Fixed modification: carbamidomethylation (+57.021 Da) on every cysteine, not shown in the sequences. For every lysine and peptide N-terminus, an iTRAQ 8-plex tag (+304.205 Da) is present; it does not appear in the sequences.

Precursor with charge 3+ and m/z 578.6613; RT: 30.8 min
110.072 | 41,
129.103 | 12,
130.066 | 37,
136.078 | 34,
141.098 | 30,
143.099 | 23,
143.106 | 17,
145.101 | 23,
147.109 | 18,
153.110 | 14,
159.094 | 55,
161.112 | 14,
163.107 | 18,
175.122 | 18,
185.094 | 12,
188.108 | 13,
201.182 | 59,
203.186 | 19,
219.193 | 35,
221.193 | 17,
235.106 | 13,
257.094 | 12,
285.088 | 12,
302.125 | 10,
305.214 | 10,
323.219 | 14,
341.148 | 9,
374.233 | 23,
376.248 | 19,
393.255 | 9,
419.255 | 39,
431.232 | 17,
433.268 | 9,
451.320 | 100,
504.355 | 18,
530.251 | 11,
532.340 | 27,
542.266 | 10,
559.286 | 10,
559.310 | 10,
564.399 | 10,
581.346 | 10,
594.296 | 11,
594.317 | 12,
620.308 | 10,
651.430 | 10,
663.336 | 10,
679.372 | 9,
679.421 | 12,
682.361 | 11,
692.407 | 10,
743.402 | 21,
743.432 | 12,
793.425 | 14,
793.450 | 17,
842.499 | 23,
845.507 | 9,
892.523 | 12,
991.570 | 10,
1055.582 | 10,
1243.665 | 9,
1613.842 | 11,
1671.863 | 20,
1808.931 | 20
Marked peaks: {"y1": 175.122, "y4": 431.232, "y5": 559.286, "y7": 743.402, "y8": 842.499, "y11": 1055.582, "b1": 419.255, "b2": 532.340, "b3": 679.421, "b5": 793.450, "b6": 892.523, "b7": 991.570, "y5-NH3": 542.266, "cleaved tag": 305.214}
Top candidate: NLFGGVVALQGAQR
Chance of being right: 99%
Lower-ranked matches: nothing close
Mods: only the fixed ones; Formula: C70[13C]7H128N23[15N]O21; Mass error: -15.6 ppm; Order not shown by the fragments: A8-L9, G11-Q13

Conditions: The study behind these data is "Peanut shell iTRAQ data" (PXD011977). Sample species: Arachis hypogaea. Experimental condition: run type: fraction series; material: shell; extract: high-pH reversed-phase peptide fraction; itraq channels: mixed treatment conditions. Proteolysis was carried out with trypsin. Instrument | TripleTOF 5600.